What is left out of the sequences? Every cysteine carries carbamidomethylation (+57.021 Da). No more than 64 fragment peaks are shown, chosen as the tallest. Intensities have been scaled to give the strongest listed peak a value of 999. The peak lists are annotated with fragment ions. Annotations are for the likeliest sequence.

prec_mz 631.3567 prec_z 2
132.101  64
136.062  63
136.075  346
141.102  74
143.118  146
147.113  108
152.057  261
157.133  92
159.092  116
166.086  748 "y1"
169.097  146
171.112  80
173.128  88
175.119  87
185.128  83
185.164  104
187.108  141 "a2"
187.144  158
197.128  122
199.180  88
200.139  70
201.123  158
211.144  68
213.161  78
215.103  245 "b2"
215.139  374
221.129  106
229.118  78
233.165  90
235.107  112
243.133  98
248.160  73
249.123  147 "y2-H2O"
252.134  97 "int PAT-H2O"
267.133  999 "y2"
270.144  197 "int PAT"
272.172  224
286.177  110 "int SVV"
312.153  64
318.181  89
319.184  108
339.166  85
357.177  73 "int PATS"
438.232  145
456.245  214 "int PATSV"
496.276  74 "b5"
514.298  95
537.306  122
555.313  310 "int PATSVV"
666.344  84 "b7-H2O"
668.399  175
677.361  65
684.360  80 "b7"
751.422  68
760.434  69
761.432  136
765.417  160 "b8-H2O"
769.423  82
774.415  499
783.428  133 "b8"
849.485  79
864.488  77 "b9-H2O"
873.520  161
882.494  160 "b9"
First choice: VDLPATSVVITF
Conf.: firm, 99%
Modifications: none
Calculated mass: 1260.6966 Da
Precursor error: +1.8 ppm
Cleavages seen: 7 of 11
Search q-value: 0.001
Peptide ends: one end was not made by the enzyme
Order taken from the database: V1-D2, L3-A5, T6-S7

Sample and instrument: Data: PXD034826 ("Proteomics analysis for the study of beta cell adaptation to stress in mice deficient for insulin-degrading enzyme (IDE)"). Derived from Mus musculus. The sample: strain: NOD; material: pancreatic islets. Digestion protease: trypsin. Spectrometer: timsTOF. Charge deconvolution was applied to those fragments whose charge was readable.